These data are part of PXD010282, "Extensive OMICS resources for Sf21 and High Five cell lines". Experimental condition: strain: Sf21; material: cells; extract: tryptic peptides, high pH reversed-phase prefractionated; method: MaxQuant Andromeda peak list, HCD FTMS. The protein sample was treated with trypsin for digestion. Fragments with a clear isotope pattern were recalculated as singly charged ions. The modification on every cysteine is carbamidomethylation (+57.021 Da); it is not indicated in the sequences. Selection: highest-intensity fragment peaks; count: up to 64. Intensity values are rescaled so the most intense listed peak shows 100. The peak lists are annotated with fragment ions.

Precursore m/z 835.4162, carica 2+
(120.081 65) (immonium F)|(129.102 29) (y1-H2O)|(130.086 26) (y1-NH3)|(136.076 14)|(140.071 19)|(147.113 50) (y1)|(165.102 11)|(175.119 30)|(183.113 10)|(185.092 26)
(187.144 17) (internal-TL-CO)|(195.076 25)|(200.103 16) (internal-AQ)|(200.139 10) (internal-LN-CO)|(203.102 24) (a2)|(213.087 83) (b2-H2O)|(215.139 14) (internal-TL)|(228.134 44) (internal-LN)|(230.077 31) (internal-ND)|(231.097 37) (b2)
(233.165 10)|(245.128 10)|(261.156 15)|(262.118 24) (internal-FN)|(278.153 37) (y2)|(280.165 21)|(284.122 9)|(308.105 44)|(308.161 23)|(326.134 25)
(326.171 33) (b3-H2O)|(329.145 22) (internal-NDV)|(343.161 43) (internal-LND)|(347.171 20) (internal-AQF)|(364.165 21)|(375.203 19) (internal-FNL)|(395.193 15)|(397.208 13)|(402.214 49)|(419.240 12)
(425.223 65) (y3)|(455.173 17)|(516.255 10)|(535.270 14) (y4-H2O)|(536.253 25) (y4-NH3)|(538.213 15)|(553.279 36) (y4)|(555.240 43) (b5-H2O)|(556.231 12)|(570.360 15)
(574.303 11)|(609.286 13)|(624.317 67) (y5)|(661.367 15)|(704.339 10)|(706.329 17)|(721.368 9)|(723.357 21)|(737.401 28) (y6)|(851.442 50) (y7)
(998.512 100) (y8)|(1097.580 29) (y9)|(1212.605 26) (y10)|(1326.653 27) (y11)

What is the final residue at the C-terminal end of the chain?
K, that is, lysine.

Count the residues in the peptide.
14 residues.

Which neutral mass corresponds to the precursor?
Take the m/z, subtract 1.00728, multiply what remains by 2, and you get 1668.818 Da.

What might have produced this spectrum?
ETLNDVFNLAQFMK - 99%

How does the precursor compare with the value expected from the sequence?
The theoretical value, m/z 835.4163, yields a relative error of -0.2 ppm.

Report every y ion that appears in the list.
y1, y2, y3, y4, y5, y6, y7, y8, y9, y10 and y11.